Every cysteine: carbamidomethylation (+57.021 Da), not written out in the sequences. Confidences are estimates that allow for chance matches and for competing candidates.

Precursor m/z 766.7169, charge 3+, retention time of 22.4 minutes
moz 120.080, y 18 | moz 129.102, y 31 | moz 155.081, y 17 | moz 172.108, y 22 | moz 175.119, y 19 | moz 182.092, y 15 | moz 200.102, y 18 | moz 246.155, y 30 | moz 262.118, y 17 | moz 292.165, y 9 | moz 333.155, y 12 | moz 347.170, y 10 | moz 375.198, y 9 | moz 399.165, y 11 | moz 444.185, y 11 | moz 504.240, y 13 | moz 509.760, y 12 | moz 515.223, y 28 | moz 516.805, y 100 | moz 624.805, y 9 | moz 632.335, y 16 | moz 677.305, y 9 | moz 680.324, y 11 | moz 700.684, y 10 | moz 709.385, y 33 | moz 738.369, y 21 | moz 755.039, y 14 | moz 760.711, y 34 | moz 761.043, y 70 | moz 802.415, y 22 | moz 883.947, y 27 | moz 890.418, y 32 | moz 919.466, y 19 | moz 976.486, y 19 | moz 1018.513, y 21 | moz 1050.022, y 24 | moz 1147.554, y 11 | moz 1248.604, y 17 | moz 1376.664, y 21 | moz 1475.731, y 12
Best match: QAFNAYKVQTEKEEKEEAR
Estimated probability: 99%
Mods: none; Share of listed intensity explained: 75%; Taxon: Homo sapiens
Annotated peaks: 761.043 is precursor-NH3 3+; 760.711 is precursor-H2O 3+; 890.418 is y7; 246.155 is y2; 515.223 is b5-NH3; 883.947 is y14 2+; 1050.022 is y17 2+; 172.108 is a2; 802.415 is y13 2+; 1376.664 is y11; 738.369 is y12 2+; 1018.513 is y8; 976.486 is y16 2+; 175.119 is y1; 919.466 is y15 2+; 200.102 is b2; 120.080 is Imm-F; 1248.604 is y10; 262.118 is FN internal; 632.335 is y5; 182.092 is b2-H2O; 504.240 is y4; 1475.731 is y12; 509.760 is y8 2+; 333.155 is AFN internal; 1147.554 is y9; 680.324 is y11-NH3 2+; 444.185 is b4-NH3; 347.170 is b3; 624.805 is y10 2+; 292.165 is YK internal; 375.198 is y3; 677.305 is b6-H2O

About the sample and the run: The analysed material came from Homo sapiens. Sample details: clinical group: histologically normal; time: fetal; material: testis; extract: basic reversed-phase peptide fractionation; method: basic reversed-phase fractionation, LTQ Orbitrap Elite; fraction: 28. The proteins had been digested by trypsin. Peptides were fragmented with HCD.